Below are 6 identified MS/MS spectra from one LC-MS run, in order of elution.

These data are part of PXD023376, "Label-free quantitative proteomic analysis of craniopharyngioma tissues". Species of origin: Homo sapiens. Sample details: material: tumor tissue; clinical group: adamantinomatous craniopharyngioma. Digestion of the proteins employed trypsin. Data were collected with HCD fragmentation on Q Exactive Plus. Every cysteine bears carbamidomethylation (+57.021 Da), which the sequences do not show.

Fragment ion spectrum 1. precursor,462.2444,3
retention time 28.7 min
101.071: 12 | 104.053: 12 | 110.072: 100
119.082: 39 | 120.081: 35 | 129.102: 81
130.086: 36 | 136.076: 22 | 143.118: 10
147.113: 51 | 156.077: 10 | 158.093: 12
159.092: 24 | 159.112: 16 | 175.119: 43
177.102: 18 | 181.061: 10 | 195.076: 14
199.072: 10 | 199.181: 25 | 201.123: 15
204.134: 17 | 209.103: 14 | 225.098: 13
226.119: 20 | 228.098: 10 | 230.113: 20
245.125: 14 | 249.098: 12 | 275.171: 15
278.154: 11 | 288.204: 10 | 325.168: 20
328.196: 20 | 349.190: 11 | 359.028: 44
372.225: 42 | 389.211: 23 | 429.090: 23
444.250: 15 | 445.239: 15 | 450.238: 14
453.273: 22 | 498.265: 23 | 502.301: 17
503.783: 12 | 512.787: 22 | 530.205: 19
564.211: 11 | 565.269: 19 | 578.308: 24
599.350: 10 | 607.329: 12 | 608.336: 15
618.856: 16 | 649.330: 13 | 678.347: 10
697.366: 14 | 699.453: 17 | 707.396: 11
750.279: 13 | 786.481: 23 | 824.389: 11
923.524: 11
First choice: TQMTWIRPSHK, 0.90
Modifications: none; Monoisotopic mass: 1383.7081 Da; Error: +2.3 ppm; Explained intensity: 34%; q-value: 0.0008; Source protein: Immunoglobulin superfamily member 1 (IGSF1, Q8N6C5)
Marked peaks:
- imm(Q), 101.07
- imm(M), 104.05
- imm(H), 110.07
- y1-H2O, 129.10
- y1-NH3, 130.09
- y1, 147.11
- imm(W), 159.09
- y3-H2O²⁺, 177.10
- y4-NH3²⁺, 226.12
- b2, 230.11
- y8-H2O²⁺, 503.78
- y8²⁺, 512.79
- y9²⁺, 578.31
- y5-NH3, 607.33
- y7, 923.52

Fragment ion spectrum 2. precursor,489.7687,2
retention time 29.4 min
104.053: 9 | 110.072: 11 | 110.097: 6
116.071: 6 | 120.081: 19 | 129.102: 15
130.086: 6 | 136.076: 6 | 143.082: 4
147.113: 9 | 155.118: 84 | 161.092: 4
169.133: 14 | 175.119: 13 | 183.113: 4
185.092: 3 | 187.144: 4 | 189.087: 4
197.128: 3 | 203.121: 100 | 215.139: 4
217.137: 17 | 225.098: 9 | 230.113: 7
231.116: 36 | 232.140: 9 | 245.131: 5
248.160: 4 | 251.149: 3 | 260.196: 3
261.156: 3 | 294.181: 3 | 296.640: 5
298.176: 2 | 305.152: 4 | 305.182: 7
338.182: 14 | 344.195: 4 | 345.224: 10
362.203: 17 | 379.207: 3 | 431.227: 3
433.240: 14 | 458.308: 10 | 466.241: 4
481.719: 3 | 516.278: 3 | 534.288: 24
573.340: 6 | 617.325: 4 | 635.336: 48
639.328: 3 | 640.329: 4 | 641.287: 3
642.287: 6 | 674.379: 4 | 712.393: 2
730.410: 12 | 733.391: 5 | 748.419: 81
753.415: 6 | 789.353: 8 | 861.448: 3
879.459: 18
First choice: VMLTTAGGTK, 0.99
Modifications: none; Monoisotopic mass: 977.5216 Da; Error: +1.3 ppm; Explained intensity: 59%; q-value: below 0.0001; Source protein: Unconventional myosin-VI (MYO6, Q9UM54)
Marked peaks:
- imm(M), 104.05
- y1-H2O, 129.10
- y1-NH3, 130.09
- y1, 147.11
- LT-CO internal, 187.14
- LT-H2O internal, 197.13
- a2, 203.12
- LT internal, 215.14
- ML-CO internal, 217.14
- TAG internal, 230.11
- b2, 231.12
- ML internal, 245.13
- y2, 248.16
- y3, 305.18
- y4-H2O, 344.20
- y4, 362.20
- y9-H2O²⁺, 431.23
- y5, 433.24
- y6-H2O, 516.28
- y6, 534.29
- y7, 635.34
- y8-H2O, 730.41
- y8, 748.42
- y9-H2O, 861.45
- y9, 879.46

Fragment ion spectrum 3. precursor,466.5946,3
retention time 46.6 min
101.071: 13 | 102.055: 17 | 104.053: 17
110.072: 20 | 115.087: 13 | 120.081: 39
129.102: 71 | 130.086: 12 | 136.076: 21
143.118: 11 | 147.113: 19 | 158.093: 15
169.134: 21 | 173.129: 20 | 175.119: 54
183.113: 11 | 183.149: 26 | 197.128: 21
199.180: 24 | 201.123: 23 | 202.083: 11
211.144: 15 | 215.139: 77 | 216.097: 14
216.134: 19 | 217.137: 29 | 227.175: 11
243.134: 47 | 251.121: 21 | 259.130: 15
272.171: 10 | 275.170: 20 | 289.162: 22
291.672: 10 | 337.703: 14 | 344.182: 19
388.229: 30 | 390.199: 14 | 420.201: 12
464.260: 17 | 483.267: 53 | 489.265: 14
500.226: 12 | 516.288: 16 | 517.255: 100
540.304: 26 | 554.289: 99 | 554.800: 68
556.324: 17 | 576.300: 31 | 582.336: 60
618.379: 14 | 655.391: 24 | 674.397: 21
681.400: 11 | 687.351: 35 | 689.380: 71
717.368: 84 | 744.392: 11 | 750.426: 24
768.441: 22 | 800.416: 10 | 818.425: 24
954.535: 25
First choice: TRPQVVSLPNMR, 0.99
Modifications: none; Monoisotopic mass: 1396.7609 Da; Error: +0.8 ppm; Explained intensity: 28%; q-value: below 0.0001
Marked peaks:
- imm(Q), 101.07
- imm(M), 104.05
- y1-NH3, 158.09
- y1, 175.12
- y4²⁺, 259.13
- b5²⁺, 291.67
- y3, 420.20
- b4, 483.27
- y4-NH3, 500.23
- y4, 517.26
- b5, 582.34
- b6, 681.40
- y6, 717.37
- b7-H2O, 750.43
- b7, 768.44
Apparently also in the isolation window: ILSKPIEVQVGGR (3+, m/z 465.95): b2 227.18, y3 289.16, y4 388.23, y5 516.29, y9 954.54

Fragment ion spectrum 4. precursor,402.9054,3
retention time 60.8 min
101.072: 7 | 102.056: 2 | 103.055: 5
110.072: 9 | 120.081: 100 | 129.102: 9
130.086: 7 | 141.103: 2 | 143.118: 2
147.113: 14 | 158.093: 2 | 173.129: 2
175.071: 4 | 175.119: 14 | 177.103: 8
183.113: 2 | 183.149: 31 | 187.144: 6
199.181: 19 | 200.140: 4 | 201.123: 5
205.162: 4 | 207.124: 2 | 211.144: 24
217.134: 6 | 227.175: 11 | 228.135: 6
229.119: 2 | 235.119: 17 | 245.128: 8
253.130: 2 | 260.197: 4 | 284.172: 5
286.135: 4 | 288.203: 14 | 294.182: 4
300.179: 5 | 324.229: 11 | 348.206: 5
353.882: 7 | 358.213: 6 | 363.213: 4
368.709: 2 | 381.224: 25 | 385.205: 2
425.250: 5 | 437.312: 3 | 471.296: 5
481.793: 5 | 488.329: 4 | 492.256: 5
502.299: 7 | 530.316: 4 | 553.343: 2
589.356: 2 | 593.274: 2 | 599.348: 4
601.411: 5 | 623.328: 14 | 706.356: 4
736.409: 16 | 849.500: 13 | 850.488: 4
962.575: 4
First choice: FPLLINQPHK, 0.99
Modifications: none; Monoisotopic mass: 1205.6921 Da; Error: +1.9 ppm; Explained intensity: 76%; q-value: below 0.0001; Source protein: UDP-GlcNAc:betaGal beta-1,3-N-acetylglucosaminyltransferase 9 (B3GNT9, Q6UX72)
Marked peaks:
- imm(Q), 101.07
- imm(H), 110.07
- imm(F), 120.08
- y1-H2O, 129.10
- y1-NH3, 130.09
- y1, 147.11
- PL-CO internal, 183.15
- LL-CO internal, 199.18
- IN-CO internal, 200.14
- PH-CO internal, 207.12
- PL internal, 211.14
- a2, 217.13
- LL internal, 227.18
- IN internal, 228.14
- PH internal, 235.12
- b2, 245.13
- y2, 284.17
- PLL internal, 324.23
- y9³⁺, 353.88
- b3, 358.21
- y3-H2O, 363.21
- y6²⁺, 368.71
- y3, 381.22
- y7²⁺, 425.25
- PLLI internal, 437.31
- b4, 471.30
- y8²⁺, 481.79
- y4-NH3, 492.26
- y9²⁺, 530.32
- y5, 623.33
- y6, 736.41
- y7, 849.50
- y8, 962.58

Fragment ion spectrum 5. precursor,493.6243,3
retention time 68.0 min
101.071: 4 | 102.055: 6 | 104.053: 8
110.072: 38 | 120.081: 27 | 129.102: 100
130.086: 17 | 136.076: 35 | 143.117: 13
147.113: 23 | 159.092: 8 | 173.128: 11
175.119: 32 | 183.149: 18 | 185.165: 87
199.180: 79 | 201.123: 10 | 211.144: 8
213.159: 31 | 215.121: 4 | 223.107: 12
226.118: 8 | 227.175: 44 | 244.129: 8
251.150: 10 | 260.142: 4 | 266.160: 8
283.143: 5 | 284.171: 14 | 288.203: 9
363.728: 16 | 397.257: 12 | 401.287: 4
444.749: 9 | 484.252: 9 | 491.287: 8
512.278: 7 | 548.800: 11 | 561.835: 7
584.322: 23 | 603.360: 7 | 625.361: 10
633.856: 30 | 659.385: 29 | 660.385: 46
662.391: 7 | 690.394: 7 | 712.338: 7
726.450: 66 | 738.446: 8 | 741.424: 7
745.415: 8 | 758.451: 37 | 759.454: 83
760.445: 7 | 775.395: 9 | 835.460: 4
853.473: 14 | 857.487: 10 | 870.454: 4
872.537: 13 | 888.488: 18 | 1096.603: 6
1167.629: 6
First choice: VLVADKDLLDLHK, 0.99
Modifications: none; Monoisotopic mass: 1477.8504 Da; Error: +0.4 ppm; Explained intensity: 38%; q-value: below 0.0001; Source protein: Acidic fibroblast growth factor intracellular-binding protein (FIBP, O43427)
Marked peaks:
- imm(H), 110.07
- y1-H2O, 129.10
- y1-NH3, 130.09
- y1, 147.11
- a2, 185.17
- b2, 213.16
- y2-H2O, 266.16
- y2, 284.17
- y3, 397.26
- y8²⁺, 491.29
- y4, 512.28
- y9²⁺, 548.80
- y10²⁺, 584.32
- y5, 625.36
- y11²⁺, 633.86
- y12²⁺, 690.39
- y6, 738.45
- b7, 741.42
- y7-H2O, 835.46
- y7, 853.47
- y9, 1096.60
- y10, 1167.63

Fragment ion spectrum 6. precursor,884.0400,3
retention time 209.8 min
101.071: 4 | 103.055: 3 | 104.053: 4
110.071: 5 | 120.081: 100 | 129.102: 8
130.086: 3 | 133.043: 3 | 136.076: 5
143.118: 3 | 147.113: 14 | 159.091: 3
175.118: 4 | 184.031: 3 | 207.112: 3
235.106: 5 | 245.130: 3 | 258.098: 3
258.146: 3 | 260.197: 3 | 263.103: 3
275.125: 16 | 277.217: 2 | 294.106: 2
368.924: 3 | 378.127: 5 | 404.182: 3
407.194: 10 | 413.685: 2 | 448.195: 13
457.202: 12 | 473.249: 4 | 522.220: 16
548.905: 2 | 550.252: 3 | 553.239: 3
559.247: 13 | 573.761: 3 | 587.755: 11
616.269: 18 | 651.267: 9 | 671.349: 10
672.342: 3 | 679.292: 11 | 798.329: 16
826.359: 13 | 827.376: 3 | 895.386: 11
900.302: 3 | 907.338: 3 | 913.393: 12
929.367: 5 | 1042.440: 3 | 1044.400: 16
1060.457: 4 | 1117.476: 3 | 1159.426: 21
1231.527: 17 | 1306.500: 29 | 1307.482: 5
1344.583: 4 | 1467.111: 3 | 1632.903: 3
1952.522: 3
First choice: HHFQEFSFGGGLFDDMFEDMEK, 0.99
Modifications: none; Monoisotopic mass: 2649.0941 Da; Error: +1.5 ppm; Explained intensity: 83%; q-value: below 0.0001; Source protein: DnaJ homolog subfamily B member 9 (DNAJB9, Q9UBS3)
Marked peaks:
- imm(Q), 101.07
- imm(M), 104.05
- imm(H), 110.07
- imm(F), 120.08
- y1-H2O, 129.10
- y1-NH3, 130.09
- y1, 147.11
- FS-CO internal, 207.11
- FS internal, 235.11
- y2-H2O, 258.15
- FD internal, 263.10
- b2, 275.13
- FDD internal, 378.13
- b3-H2O, 404.18
- y3, 407.19
- b6²⁺, 413.69
- b7-H2O²⁺, 448.20
- b7²⁺, 457.20
- y4, 522.22
- b4, 550.25
- b9²⁺, 559.25
- b10²⁺, 587.76
- b11²⁺, 616.27
- y5, 651.27
- b5, 679.29
- y6, 798.33
- b6, 826.36
- b7-H2O, 895.39
- b7, 913.39
- y7, 929.37
- b8-H2O, 1042.44
- y8, 1044.40
- b8, 1060.46
- b9, 1117.48
- y9, 1159.43
- b11, 1231.53
- y10, 1306.50